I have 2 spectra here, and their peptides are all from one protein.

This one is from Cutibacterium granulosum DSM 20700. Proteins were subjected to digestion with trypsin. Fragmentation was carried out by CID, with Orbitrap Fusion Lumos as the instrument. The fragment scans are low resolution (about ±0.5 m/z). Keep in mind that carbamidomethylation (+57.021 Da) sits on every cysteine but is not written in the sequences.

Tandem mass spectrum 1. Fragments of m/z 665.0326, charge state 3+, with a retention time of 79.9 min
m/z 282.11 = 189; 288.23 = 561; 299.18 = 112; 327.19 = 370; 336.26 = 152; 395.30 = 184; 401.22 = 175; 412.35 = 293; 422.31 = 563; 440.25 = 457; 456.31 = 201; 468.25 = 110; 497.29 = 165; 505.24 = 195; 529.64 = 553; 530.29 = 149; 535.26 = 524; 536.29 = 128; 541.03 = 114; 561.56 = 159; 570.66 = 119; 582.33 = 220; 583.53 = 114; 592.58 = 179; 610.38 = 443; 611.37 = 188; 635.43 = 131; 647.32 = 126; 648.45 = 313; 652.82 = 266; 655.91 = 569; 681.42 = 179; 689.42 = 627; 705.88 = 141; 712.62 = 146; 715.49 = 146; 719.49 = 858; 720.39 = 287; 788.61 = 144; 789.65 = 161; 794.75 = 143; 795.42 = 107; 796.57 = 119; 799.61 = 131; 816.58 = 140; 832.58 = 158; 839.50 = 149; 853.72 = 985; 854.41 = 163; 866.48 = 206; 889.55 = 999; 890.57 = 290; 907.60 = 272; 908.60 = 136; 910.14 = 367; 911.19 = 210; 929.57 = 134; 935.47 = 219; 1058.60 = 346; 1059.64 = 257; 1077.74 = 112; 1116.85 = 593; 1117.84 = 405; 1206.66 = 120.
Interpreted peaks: 288.23 = y2 +LR, 401.22 = y3 +I, 689.42 = y5 +CQ, 935.47 = y7 +FV, 468.25 = y7^2+, 866.48 = y14^2+, 505.24 = b4, 715.49 = b6 +PI, 816.58 = b7 +T, 929.57 = b8 +L, 1058.60 = b9 +E, 529.64 = b9^2+, 652.82 = b11^2+ +FV, 853.72 = b14^2+ +CQI, 910.14 = b15^2+ +L, 456.31 = b8-18^2+, 1059.64 = b9 isotope
Peptide call: VYIEPITLEFVCQILR
Chance of being right: 0.99
Alternatives: -

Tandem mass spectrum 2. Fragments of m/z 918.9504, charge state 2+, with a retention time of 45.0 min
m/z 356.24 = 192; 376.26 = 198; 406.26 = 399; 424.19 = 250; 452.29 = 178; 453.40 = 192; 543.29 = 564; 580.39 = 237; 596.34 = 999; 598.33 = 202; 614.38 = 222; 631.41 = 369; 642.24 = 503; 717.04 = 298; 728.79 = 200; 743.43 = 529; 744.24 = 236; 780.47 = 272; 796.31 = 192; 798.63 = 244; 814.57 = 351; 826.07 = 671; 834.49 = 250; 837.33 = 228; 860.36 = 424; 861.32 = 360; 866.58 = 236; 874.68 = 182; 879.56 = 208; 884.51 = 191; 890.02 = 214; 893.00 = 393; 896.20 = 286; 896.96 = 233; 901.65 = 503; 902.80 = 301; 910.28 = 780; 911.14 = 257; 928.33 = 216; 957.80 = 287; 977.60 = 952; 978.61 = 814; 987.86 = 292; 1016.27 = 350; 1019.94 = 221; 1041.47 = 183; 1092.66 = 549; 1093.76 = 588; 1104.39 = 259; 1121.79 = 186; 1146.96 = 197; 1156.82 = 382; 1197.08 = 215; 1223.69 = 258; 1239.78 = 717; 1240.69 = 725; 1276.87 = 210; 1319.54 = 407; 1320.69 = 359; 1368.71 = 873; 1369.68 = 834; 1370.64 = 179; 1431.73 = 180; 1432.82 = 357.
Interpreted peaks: 406.26 = y3 +CVK, 543.29 = y4 +H, 642.24 = y5 +V, 743.43 = y6 +T, 814.57 = y7 +A, 977.60 = y8 +Y, 1092.66 = y9 +D, 1239.78 = y10 +F, 1368.71 = y11 +E, 356.24 = b4, 598.33 = b6 +IE, 860.36 = b8 +FD, 1431.73 = b13, 452.29 = b5-17, 580.39 = b6-18, 910.28 = precursor-18^2+, 744.24 = y6 isotope, 1369.68 = y11 isotope
Peptide call: IGQGIEFDYATVHCVK
Chance of being right: 0.99
Alternatives: -

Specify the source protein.
Carbamoyl phosphate synthase large chain (carB, A0A9X5LSU7).

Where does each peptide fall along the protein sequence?
VYIEPITLEFVCQILR (64-79), IGQGIEFDYATVHCVK (564-579).

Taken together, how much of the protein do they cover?
32/1062 residues (3%).